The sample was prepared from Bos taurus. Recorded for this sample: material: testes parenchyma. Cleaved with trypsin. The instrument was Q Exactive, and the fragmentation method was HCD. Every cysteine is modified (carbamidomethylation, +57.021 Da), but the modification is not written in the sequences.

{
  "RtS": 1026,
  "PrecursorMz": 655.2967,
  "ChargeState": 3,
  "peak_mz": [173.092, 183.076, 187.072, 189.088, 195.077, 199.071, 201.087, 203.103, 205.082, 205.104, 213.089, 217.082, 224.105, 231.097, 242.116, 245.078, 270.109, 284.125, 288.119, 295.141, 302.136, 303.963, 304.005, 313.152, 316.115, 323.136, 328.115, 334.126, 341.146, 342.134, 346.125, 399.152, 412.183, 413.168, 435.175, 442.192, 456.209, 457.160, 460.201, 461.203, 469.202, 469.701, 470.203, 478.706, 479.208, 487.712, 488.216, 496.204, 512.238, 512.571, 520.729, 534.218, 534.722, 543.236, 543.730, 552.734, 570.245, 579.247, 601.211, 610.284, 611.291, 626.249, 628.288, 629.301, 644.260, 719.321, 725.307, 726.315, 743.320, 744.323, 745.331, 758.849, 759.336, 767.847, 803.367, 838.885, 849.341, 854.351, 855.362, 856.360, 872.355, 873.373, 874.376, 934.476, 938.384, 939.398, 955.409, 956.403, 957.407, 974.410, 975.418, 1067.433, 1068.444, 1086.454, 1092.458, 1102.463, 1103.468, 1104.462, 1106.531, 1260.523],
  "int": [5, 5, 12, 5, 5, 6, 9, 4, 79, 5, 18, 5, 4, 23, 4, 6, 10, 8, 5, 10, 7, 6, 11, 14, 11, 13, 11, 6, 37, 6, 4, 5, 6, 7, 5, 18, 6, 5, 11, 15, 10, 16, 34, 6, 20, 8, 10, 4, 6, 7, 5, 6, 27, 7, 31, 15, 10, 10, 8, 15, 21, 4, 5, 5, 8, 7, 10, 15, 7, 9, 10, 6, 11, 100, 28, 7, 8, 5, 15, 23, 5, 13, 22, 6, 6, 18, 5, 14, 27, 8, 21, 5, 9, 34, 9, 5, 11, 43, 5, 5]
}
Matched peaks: 934.48: y8+; 1106.53: y10+; 611.29: y11++; 719.32: y13++; 767.85: y14++; 803.37: y15++; 838.89: y16++; 187.07: b2+; 288.12: b3+; 743.32: b8+; 758.85: y14-H2O++; 759.34: y14-NH3++; 270.11: b3-H2O+; 341.15: b4-H2O+; 412.18: b5-H2O+; 725.31: b8-H2O+; 601.21: int(PSEN[Deamidated]GD)
Matches: {"EGTAAPSEN[Deamidated]GDTKTEEAQK": 0.95}
Mods: deamidation on N9
Molecular formula: C78H126N22O37
Monoisotopic mass: 1962.8654 Da
Precursor error: +1.4 ppm
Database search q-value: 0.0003
Taxon: Bos taurus
Measured neutral mass: 1962.868 Da
Order not shown by the fragments: E1-G2, S7-E8, G10-D11, T12-K19